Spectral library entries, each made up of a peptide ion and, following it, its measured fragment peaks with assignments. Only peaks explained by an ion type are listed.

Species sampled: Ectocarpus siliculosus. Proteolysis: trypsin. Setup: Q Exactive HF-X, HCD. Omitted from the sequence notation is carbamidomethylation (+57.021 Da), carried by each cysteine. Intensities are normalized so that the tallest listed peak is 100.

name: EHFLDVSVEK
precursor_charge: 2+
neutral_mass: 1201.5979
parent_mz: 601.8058
productMz: [84.045, 84.082, 86.097, 102.056, 110.072, 120.081, 129.103, 130.087, 147.113, 239.115, 249.099, 258.145, 267.109, 276.156, 375.227, 396.167, 414.179, 462.257, 537.287, 561.327, 592.803, 624.279, 789.436, 810.382, 936.505]
relInt: [12, 48, 82, 23, 36, 54, 100, 53, 88, 11, 86, 39, 76, 27, 10, 22, 27, 20, 20, 16, 37, 16, 29, 8, 53]
annotation: ["immonium E-H2O", "immonium K-NH3", "immonium L/I", "a1", "immonium H", "immonium F", "y1-H2O", "y1-NH3", "y1", "a2", "b2-H2O", "y2-H2O", "b2", "y2", "y3", "b3-H2O", "b3", "y4", "y9 2+", "y5", "precursor-H2O 2+", "b5-H2O", "y7", "b7-H2O", "y8"]
Confidence in the match: 0.99